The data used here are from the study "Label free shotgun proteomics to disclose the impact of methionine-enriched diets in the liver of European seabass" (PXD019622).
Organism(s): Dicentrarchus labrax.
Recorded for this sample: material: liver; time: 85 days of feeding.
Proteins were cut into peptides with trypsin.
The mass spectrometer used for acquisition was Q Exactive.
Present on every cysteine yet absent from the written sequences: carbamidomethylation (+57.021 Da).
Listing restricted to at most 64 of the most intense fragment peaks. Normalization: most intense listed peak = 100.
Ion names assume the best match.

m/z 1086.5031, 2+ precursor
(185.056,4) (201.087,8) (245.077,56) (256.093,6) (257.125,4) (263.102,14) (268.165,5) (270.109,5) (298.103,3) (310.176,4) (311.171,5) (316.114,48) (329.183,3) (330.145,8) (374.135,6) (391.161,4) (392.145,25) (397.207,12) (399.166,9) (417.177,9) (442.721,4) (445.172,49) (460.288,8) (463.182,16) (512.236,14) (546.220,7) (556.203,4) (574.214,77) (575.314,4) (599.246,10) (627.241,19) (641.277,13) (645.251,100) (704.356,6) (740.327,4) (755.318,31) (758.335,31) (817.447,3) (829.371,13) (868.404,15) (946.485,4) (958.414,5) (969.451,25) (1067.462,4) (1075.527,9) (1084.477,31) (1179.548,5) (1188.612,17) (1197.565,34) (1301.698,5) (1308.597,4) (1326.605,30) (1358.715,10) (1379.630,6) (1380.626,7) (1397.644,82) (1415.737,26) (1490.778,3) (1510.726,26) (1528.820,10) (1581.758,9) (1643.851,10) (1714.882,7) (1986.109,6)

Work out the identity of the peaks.
* 310.18 = y2
* 397.21 = y3
* 512.24 = y4
* 641.28 = y5
* 755.32 = y6
* 868.40 = y7
* 969.45 = y8
* 1084.48 = y9
* 1197.57 = y10
* 1326.61 = y11
* 1397.64 = y12
* 1510.73 = y13
* 1581.76 = y14
* 1067.46 = y9-NH3
* 1179.55 = y10-H2O
* 1308.60 = y11-H2O
* 1379.63 = y12-H2O
* 1380.63 = y12-NH3
* 330.15 = b3-NH3
* 445.17 = b4-NH3
* 574.21 = b5-NH3
* 645.25 = b6-NH3
* 758.34 = b7-NH3
* 829.37 = b8-NH3
* 958.41 = b9-NH3
* 201.09 = int EA
* 245.08 = int DE
* 263.10 = int FD
* 298.10 = int DEA-H2O
* 316.11 = int DEA
* 374.14 = int FDE-H2O
* 392.15 = int FDE
* 463.18 = int AFDE

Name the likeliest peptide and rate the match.
QAFDEAIAELDTLNEDSYK
Certainty: secure
Probably co-isolated: LSQQADLGGILEEIEDLTAR/2 at m/z 1086.06, with b3 329.18, y4 460.29, y5 575.31, y6 704.36, y7 817.45, y8 946.49, y9 1075.53, y10 1188.61, y11 1301.70, y12 1358.72, y13 1415.74, y14 1528.82, y15 1643.85, y16 1714.88